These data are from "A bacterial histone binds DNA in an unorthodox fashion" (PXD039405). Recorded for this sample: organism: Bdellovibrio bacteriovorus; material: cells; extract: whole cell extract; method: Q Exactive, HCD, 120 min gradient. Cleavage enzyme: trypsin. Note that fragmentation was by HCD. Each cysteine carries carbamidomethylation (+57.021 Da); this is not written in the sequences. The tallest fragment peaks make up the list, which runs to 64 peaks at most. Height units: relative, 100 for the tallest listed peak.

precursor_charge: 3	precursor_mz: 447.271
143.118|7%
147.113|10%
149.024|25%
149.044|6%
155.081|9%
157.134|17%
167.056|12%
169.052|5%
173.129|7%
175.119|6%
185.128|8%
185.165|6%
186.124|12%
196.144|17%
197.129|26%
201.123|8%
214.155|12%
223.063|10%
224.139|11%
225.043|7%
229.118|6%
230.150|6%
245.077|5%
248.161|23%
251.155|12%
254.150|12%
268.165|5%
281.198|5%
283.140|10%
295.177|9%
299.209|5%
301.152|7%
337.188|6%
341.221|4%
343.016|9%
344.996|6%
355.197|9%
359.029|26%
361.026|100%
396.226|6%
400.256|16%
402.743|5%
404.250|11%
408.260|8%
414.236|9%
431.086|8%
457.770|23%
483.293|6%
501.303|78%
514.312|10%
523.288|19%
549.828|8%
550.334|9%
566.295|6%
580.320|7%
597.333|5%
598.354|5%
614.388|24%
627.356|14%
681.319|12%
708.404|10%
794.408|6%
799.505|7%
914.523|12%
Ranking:
#1 QLALDGKLPGVTK [0.99]
Molecular formula: C60H106N16O18
Monoisotopic mass: 1338.7871 Da
Organism: Bdellovibrio bacteriovorus
Measured neutral mass: 1338.791 Da
Residues whose order the peaks leave open: Q1-L2, G6-K7, G10-V11
Peaks accounted for: y5 = 501.303, y6 = 614.388, y2 = 248.161, y9^2 = 457.770, b5-H2O = 523.288, LA-CO internal = 157.134, y8^2 = 400.256, y5^2 = 251.155, PGV internal = 254.150, a2 = 214.155, GK internal = 186.124, y9 = 914.523, b2-H2O = 224.139, y4 = 404.250, y1 = 147.113, b7-H2O = 708.404, y10^2 = 514.312, LDGK internal = 414.236, b3-H2O = 295.177, y11^2 13C = 550.334, PG internal = 155.081, b7-NH3^2 = 355.197, VT internal = 201.123, LA internal = 185.128, y11^2 = 549.828, b4-H2O = 408.260, VT-CO internal = 173.129, DGK internal = 301.152, y8 = 799.505, y2-H2O = 230.150, LD internal = 229.118, y5-H2O = 483.293, GKL internal = 299.209, LPG internal = 268.165